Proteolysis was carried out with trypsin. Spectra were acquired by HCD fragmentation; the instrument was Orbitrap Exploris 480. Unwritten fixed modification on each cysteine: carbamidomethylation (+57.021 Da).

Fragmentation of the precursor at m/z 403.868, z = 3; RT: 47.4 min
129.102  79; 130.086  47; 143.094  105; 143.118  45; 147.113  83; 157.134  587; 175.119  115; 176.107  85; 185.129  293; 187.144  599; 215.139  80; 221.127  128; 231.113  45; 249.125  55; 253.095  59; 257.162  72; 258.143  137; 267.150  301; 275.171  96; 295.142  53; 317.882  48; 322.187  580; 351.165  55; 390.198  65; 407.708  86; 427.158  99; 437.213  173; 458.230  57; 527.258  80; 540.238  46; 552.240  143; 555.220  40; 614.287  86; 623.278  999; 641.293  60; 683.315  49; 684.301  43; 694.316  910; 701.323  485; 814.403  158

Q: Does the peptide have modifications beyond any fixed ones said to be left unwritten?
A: None.

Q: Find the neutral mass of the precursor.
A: Using (m/z − 1.00728) × 3, the mass is 1208.582 Da.

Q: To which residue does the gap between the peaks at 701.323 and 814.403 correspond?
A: For a gap of 113.080, the match is leucine or isoleucine (L/I), with residue mass 113.084.

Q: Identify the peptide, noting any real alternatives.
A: FFTLSSHDQK
Certainty: 0.99

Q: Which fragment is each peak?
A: 129.102 y(1)-H2O, 130.086 y(1)-NH3, 147.113 y(1), 257.162 y(2)-H2O, 258.143 y(2)-NH3, 267.150 a(2), 275.171 y(2), 295.142 b(2), 351.165 y(6)++, 390.198 y(3), 407.708 y(7)++, 427.158 internal SSHD, 458.230 y(8)++, 527.258 y(4), 614.287 y(5), 683.315 y(6)-H2O, 684.301 y(6)-NH3, 701.323 y(6), 814.403 y(7)
Probably mixed in: LAADDFR, charge 2, m/z 404.20; its peaks: 175.119 y(1), 185.129 b(2), 322.187 y(2), 437.213 y(3), 552.240 y(4), 623.278 y(5), 694.316 y(6)